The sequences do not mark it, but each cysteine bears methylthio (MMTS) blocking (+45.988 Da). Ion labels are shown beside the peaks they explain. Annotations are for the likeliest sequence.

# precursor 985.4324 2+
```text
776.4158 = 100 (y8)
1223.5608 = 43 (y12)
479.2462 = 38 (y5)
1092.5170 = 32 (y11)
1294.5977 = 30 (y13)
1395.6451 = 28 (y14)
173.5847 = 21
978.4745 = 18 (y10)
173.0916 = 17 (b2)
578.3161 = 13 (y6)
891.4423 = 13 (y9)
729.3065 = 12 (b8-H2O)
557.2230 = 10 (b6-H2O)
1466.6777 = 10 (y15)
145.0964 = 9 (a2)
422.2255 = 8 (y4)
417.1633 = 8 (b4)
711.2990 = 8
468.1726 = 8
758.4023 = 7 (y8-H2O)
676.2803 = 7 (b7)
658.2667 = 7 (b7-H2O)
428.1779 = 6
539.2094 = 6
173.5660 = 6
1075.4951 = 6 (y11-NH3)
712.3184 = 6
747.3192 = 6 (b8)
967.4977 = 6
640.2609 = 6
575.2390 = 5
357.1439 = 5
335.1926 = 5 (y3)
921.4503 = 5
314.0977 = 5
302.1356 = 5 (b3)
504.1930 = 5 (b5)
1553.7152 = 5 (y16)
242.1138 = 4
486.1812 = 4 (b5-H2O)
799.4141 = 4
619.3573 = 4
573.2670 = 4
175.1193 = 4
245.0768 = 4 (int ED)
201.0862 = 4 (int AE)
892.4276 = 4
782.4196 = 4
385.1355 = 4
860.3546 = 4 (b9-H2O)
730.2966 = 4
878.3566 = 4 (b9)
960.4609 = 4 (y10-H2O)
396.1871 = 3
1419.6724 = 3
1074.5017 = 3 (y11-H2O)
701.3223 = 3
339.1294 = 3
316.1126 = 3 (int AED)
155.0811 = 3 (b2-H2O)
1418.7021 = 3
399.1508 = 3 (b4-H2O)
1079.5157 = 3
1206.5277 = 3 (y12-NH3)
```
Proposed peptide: TAEDSATAMNSDPTVGSSTK
Confidence: 0.99
Modifications: none
Elemental formula: C77H128N22O36S
Share of listed intensity explained: 76%
Backbone bonds with an ion: 15 of 19
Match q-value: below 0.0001
Taxon: Mus musculus
Precursor neutral mass: 1968.850 Da

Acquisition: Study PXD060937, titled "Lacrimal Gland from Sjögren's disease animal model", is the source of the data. The sample under study is from Mus musculus. The study compares the lacrimal gland proteome of a mouse model of Sjögren's disease and aqueous-deficient dry eye with wild-type control mice. Lacrimal glands from 38-week-old male NOD-derived NOR/LtJ mice and age- and sex-matched BALB/c controls were analysed by label-free quantitative proteomics. Experimental condition: material: lacrimal gland; strain: BALB/c; health: healthy control; time: 38 weeks of age; extract: urea lysate, S-Trap tryptic digest. The proteins underwent trypsin digestion. How were the spectra acquired? On Orbitrap Fusion ETD, using HCD.